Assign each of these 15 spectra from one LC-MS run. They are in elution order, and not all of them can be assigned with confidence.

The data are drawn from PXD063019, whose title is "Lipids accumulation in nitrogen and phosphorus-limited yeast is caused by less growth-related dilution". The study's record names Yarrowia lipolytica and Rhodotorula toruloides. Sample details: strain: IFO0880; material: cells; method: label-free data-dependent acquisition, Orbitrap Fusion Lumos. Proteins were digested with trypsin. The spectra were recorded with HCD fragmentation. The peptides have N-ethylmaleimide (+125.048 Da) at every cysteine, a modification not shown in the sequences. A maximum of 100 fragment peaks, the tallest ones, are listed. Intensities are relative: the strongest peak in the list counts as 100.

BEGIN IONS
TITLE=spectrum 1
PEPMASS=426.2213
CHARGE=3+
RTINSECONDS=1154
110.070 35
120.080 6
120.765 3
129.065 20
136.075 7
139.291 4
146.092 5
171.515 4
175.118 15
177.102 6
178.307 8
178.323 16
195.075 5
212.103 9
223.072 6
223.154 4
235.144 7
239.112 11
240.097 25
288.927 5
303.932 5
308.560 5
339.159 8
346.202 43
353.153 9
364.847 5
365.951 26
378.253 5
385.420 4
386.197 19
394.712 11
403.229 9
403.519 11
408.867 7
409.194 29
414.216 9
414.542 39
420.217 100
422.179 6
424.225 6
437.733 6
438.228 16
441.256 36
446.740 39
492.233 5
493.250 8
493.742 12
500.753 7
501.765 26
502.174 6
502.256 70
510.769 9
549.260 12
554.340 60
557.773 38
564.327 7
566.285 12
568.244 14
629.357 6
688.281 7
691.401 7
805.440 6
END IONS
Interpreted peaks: y1 (175.12) | y3 (441.26) | y4 (554.34) | y5 (691.40) | y5²⁺ (346.20) | y6 (805.44) | y7²⁺ (446.74) | y8²⁺ (510.77) | y3-NH3 (424.23) | y6-NH3²⁺ (394.71) | y7-H2O²⁺ (437.73) | y7-NH3²⁺ (438.23) | y8-H2O²⁺ (501.77) | y8-NH3²⁺ (502.26) | y9-NH3²⁺ (566.29) | b2-H2O (239.11) | b2-NH3 (240.10) | b5-H2O (568.24) | b6-H2O²⁺ (353.15) | parent-H2O³⁺ (420.22) | imm H (110.07)
Best hit: QQQSNHIH(+15.99)IR
Match confidence: likely

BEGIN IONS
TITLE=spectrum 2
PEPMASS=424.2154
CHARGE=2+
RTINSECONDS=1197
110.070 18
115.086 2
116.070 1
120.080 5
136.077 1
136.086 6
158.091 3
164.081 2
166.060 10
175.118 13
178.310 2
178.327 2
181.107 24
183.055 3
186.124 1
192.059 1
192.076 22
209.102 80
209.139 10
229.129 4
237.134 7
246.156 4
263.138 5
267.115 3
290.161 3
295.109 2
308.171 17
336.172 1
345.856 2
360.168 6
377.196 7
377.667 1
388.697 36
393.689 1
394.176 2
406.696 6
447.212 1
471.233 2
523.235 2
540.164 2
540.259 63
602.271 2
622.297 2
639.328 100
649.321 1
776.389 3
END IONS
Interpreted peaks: y1 (175.12) | y2 (246.16) | y3 (377.20) | y4 (540.26) | y5 (639.33) | y6 (776.39) | y6²⁺ (388.70) | b2 (209.10) | b3 (308.17) | b4 (471.23) | b5 (602.27) | y1-NH3 (158.09) | y2-NH3 (229.13) | y3-NH3 (360.17) | y4-NH3 (523.24) | y5-NH3 (622.30) | b3-H2O (290.16) | a2 (181.11) | internal HV-CO (209.14) | internal HV (237.13) | internal VY (263.14) | internal YM-CO (267.12) | internal YM (295.11) | internal VYM (394.18) | imm H (110.07) | imm Y (136.08)
Best hit: AHVYMAR
Match confidence: near certain

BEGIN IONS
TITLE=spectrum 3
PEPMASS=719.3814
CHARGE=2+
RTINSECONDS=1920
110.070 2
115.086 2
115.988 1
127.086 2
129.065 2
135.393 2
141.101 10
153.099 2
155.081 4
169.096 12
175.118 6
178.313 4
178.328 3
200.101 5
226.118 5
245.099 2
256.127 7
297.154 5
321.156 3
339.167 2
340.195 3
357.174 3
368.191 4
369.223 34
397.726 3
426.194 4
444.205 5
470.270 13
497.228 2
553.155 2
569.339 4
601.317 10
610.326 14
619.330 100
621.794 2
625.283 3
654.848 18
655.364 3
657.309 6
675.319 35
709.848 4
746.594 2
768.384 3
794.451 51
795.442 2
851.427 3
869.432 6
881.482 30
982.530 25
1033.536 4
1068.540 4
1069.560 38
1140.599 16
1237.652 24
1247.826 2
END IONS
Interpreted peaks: y1 (175.12) | y3 (369.22) | y4 (470.27) | y5 (569.34) | y7 (794.45) | y7²⁺ (397.73) | y8 (881.48) | y9 (982.53) | y10 (1069.56) | y11 (1140.60) | y12 (1237.65) | y12²⁺ (619.33) | y13²⁺ (654.85) | b2 (129.07) | b3 (200.10) | b4 (297.15) | b5 (368.19) | b12 (1068.54) | y12-H2O²⁺ (610.33) | a5 (340.20) | internal AP-CO (141.10) | internal AP (169.10) | internal PQ (226.12) | internal PAS (256.13) | internal PAST (357.17) | internal PASTS (444.21)
Best hit: GAAPASTSPQVTPPR selected as M+1
Match confidence: near certain

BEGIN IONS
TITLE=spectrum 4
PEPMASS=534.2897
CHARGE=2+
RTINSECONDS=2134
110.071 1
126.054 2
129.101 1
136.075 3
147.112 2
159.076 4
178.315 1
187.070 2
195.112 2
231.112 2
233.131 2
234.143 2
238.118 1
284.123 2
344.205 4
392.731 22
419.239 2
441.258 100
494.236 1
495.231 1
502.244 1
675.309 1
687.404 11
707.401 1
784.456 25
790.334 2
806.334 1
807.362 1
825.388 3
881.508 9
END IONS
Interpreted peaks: y1 (147.11) | y7 (687.40) | y7²⁺ (344.21) | y8 (784.46) | y8²⁺ (392.73) | y9 (881.51) | y9²⁺ (441.26) | b2 (187.07) | b3 (284.12) | y1-H2O (129.10) | a2 (159.08) | internal PP (195.11)
Best hit: DAPPPSGLSVK
Match confidence: very likely

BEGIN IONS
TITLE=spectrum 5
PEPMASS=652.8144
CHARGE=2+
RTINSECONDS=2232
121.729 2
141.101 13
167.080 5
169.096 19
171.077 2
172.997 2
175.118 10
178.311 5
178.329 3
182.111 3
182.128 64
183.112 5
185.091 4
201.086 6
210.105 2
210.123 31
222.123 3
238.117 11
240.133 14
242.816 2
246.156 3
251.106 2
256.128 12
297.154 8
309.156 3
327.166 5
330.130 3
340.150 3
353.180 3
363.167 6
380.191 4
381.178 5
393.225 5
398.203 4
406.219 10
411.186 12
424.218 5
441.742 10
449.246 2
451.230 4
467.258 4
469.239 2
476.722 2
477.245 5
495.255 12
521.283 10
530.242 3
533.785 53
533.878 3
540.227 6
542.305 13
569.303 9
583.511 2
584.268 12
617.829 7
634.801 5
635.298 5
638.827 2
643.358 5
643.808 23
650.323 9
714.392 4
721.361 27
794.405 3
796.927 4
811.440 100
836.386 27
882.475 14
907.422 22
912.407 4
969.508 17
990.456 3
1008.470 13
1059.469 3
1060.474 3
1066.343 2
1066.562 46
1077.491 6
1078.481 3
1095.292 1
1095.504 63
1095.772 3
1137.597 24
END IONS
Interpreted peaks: no assignments
Best hit: no peptide assigned

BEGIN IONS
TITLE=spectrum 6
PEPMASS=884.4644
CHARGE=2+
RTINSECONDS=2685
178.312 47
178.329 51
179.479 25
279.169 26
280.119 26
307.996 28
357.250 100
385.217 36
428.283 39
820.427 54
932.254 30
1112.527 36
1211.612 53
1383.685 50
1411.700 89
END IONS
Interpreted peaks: y3 (357.25) | y4 (428.28) | y13 (1383.69) | b3 (385.22) | b10 (1112.53) | b11 (1211.61) | b13 (1411.70)
Best hit: RLN(+0.98)GQEEANVVEAPIK
Match confidence: likely

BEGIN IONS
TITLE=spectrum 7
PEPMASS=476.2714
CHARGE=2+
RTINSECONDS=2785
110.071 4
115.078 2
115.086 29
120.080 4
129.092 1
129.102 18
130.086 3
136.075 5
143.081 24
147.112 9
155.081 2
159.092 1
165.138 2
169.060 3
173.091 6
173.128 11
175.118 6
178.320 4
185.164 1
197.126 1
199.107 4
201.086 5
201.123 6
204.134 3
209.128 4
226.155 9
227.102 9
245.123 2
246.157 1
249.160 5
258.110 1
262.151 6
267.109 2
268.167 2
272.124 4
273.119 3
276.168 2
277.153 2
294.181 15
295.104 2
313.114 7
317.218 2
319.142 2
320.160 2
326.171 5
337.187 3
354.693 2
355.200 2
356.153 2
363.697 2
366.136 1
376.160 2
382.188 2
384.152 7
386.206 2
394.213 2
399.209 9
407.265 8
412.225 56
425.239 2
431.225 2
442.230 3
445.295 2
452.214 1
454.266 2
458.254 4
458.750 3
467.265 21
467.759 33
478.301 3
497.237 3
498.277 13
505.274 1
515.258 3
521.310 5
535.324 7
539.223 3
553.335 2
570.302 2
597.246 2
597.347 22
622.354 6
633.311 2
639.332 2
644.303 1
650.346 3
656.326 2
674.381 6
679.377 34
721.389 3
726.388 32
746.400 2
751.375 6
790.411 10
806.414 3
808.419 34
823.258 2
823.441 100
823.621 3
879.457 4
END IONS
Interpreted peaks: y1 (175.12) | y2 (262.15) | y3 (399.21) | y4 (498.28) | y5 (597.35) | y6 (726.39) | y6²⁺ (363.70) | y7 (823.44) | y7²⁺ (412.23) | b2 (226.16) | b3 (355.20) | b4 (454.27) | b5 (553.34) | y2-NH3 (245.12) | y6-H2O²⁺ (354.69) | y7-NH3 (806.41) | b2-NH3 (209.13) | b3-H2O (337.19) | b5-H2O (535.32) | b5-H2O²⁺ (268.17) | parent-H2O²⁺ (467.27) | parent-NH3²⁺ (467.76) | internal PE-CO (199.11) | internal PE (227.10) | internal PEV (326.17) | internal PEVV (425.24) | imm H (110.07)
Best hit: KPEVVHSR
Match confidence: near certain

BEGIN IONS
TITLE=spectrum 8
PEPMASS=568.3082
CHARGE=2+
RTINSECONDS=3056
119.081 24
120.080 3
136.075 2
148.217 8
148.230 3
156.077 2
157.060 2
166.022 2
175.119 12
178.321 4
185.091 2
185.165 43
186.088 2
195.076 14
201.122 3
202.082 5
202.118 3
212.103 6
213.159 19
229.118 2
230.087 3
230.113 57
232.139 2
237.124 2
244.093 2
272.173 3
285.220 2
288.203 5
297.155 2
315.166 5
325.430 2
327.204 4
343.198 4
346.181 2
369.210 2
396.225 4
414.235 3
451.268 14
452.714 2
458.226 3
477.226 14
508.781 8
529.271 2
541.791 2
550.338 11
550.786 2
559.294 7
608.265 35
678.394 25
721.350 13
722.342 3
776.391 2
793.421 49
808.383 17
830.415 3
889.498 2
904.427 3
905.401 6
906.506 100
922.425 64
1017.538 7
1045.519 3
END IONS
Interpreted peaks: y1 (175.12) | y2 (288.20) | y3 (451.27) | y4 (550.34) | y5 (678.39) | y6 (793.42) | y7 (906.51) | b2 (230.11) | b3 (343.20) | b4 (458.23) | y6-NH3 (776.39) | y8-NH3 (1017.54) | y8-H2O²⁺ (508.78) | b2-H2O (212.10) | a2 (202.12) | internal LD-CO (201.12) | internal LD (229.12) | internal DQ (244.09) | imm Y (136.08)
Best hit: TQLDQVYIR
Match confidence: near certain

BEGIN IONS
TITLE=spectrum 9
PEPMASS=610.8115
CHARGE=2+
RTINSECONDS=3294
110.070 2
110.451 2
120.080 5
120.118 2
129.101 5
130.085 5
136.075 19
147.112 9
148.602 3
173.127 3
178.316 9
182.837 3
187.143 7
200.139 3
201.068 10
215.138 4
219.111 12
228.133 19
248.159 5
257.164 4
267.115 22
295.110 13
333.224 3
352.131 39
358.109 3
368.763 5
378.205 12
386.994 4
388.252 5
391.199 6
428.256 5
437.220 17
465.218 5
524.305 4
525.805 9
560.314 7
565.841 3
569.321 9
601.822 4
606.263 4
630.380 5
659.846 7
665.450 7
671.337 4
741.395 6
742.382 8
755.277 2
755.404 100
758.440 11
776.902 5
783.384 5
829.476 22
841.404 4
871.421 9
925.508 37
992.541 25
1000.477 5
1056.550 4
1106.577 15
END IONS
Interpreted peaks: y4 (428.26) | y7 (755.40) | y7²⁺ (378.21) | y9 (925.51) | y10 (1056.55) | b2 (295.11) | b3 (352.13) | b4 (465.22) | y2-NH3 (257.16) | a2 (267.12) | a4 (437.22) | imm Y (136.08)
Best hit: YMGLPTEGPVR selected as M+1
Match confidence: near certain

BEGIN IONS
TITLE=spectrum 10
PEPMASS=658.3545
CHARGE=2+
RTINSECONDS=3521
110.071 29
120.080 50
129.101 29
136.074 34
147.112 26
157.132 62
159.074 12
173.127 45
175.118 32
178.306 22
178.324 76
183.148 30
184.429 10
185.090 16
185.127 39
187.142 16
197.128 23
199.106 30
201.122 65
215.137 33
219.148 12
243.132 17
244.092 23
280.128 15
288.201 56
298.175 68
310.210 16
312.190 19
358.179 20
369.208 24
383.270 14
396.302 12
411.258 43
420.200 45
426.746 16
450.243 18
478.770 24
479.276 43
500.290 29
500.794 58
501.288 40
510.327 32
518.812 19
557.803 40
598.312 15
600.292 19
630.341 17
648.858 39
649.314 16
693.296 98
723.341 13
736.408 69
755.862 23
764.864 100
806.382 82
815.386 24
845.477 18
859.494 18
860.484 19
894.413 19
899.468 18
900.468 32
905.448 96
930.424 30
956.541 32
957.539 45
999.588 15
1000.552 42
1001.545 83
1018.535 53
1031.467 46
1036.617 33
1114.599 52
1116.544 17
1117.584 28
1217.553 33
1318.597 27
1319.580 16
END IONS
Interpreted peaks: y1 (175.12) | y3 (420.20) | y6 (693.30) | y7 (806.38) | y8 (905.45) | y9 (1018.54) | b2 (199.11) | b3 (298.18) | b4 (411.26) | b5 (510.33) | internal PVI (310.21)
Best hit: TPVIVIGTN(+0.98)NMR
Match confidence: very likely

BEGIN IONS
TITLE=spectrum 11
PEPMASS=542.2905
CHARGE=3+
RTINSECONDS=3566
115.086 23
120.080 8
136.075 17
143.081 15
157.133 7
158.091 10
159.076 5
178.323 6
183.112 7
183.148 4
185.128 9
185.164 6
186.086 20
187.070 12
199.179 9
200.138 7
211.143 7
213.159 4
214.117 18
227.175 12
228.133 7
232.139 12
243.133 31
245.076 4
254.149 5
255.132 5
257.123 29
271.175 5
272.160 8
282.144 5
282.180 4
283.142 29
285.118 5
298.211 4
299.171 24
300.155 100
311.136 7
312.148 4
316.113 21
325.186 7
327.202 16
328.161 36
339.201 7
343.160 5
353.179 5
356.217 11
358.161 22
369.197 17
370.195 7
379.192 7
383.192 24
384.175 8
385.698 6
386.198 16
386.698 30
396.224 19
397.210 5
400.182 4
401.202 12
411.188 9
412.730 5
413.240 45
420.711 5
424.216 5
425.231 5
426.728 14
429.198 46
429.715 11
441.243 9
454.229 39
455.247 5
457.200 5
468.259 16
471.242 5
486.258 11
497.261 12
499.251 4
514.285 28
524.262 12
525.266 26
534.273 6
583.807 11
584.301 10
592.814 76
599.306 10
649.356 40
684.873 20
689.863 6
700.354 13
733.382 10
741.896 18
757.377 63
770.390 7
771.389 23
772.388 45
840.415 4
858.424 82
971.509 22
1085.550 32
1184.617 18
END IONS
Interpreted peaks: y2 (232.14) | y3 (369.20) | y5 (599.31) | y5²⁺ (300.16) | y6 (700.35) | y7 (757.38) | y7²⁺ (379.19) | y8 (858.42) | y8²⁺ (429.72) | y9 (971.51) | y9²⁺ (486.26) | y10 (1085.55) | y11 (1184.62) | y11²⁺ (592.81) | y12²⁺ (649.36) | y13²⁺ (684.87) | y14²⁺ (741.90) | b2 (143.08) | b3 (257.12) | b4 (328.16) | b5 (441.24) | y1-NH3 (158.09) | y8-H2O (840.42) | y8-H2O²⁺ (420.71) | y10-H2O²⁺ (534.27) | y11-H2O²⁺ (583.81) | y11-NH3²⁺ (584.30) | y14-NH3²⁺ (733.38) | b4-NH3 (311.14) | b5-NH3 (424.22) | a2 (115.09) | internal AI-CO (157.13) | internal TG (159.08) | internal AI (185.13) | internal IV-CO (185.16) | internal AN (186.09) | internal NL-CO (200.14) | internal IV (213.16) | internal VN (214.12) | internal NL (228.13) | internal LTG-H2O (254.15) | internal LTG (272.16) | internal NAI (299.17) | internal IVN (327.20)
Best hit: AANAIVNLTGTMVHGR
Match confidence: near certain

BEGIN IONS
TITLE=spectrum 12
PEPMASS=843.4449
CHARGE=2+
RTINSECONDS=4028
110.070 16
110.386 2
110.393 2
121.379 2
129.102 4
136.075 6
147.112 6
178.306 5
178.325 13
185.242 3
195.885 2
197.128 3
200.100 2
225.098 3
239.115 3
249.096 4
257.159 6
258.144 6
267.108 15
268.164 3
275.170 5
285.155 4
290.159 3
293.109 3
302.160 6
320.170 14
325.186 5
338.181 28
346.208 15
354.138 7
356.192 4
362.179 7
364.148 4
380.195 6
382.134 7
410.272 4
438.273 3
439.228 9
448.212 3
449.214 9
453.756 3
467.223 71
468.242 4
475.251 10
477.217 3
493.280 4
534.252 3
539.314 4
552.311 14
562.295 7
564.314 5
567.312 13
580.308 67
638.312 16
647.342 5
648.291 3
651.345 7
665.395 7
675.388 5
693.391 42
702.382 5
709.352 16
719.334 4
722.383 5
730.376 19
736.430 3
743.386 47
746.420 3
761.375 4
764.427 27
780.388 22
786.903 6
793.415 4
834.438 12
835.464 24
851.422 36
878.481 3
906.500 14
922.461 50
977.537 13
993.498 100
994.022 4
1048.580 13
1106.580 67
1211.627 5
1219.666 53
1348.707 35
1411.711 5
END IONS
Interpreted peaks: y1 (147.11) | y2 (275.17) | y3 (346.21) | y4 (475.25) | y5 (638.31) | y6 (709.35) | y7 (780.39) | y8 (851.42) | y9 (922.46) | y10 (993.50) | y11 (1106.58) | y12 (1219.67) | y13 (1348.71) | y14²⁺ (743.39) | y15²⁺ (786.90) | b3 (338.18) | b4 (467.22) | b5 (580.31) | b6 (693.39) | b7 (764.43) | b8 (835.46) | b9 (906.50) | b9²⁺ (453.76) | b10 (977.54) | b11 (1048.58) | b12 (1211.63) | b14 (1411.71) | y1-H2O (129.10) | y2-H2O (257.16) | y2-NH3 (258.14) | b3-H2O (320.17) | b4-H2O (449.21) | b5-H2O (562.30) | b7-H2O (746.42) | a4 (439.23) | a5 (552.31) | a6 (665.40) | a7 (736.43) | parent-H2O²⁺ (834.44) | internal SH (225.10) | internal HE-CO (239.12) | internal HE-H2O (249.10) | internal HE (267.11) | internal AAAA (285.16) | internal SHE (354.14) | internal AYE (364.15) | imm H (110.07) | imm Y (136.08)
Best hit: LSHELIAAAAAYEAQK
Match confidence: near certain

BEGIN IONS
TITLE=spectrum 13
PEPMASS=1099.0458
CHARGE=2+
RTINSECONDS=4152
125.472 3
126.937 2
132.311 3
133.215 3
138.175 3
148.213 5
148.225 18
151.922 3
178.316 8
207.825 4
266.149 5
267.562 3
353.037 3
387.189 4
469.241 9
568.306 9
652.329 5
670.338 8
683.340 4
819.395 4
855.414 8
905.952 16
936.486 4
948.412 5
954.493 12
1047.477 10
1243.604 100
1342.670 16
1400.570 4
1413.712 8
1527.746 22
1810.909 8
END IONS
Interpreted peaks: y8 (948.41) | y9 (1047.48) | y11 (1243.60) | y12 (1342.67) | y13 (1413.71) | y14 (1527.75) | y17 (1810.91) | y17²⁺ (905.95) | b4 (387.19) | b7 (670.34) | b9 (855.41) | b10 (954.49) | b7-H2O (652.33) | b10-H2O (936.49) | internal PSVNA (469.24) | internal PSVNAV (568.31)
Best hit: ASLDPSVNAVPVVEAEDDEIK
Match confidence: very likely

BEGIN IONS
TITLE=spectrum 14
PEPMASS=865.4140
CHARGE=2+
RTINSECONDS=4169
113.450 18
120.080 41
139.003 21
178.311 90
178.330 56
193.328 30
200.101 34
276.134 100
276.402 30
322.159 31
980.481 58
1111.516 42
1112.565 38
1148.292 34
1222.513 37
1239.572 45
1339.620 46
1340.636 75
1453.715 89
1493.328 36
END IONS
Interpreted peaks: y9 (980.48) | y10 (1111.52) | y11 (1239.57) | y12 (1340.64) | y13 (1453.72) | b2 (276.13) | imm F (120.08)
Best hit: FQLTQMTGEWSSSVK selected as M+1
Match confidence: very likely

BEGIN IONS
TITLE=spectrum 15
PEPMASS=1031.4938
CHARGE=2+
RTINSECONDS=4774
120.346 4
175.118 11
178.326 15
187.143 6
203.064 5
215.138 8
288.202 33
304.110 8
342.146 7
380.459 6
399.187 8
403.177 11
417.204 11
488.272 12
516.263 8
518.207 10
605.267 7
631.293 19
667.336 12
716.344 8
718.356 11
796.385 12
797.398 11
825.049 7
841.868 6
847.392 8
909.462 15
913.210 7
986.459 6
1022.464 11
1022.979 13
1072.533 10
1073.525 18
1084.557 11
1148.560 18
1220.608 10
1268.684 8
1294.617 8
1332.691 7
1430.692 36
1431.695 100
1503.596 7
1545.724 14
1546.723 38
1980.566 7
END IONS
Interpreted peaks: y1 (175.12) | y2 (288.20) | y5 (667.34) | y6 (796.39) | y7 (909.46) | y8 (1072.53) | y11 (1430.69) | y12 (1545.72) | b2 (215.14) | b4 (417.20) | b5 (516.26) | b6 (631.29) | b4-H2O (399.19) | a2 (187.14) | a5 (488.27) | parent-NH3²⁺ (1022.46) | y11 isotope (1431.70) | y12 isotope (1546.72)
Best hit: ITSDVDPNFYLEYTDIR selected as M+1
Match confidence: near certain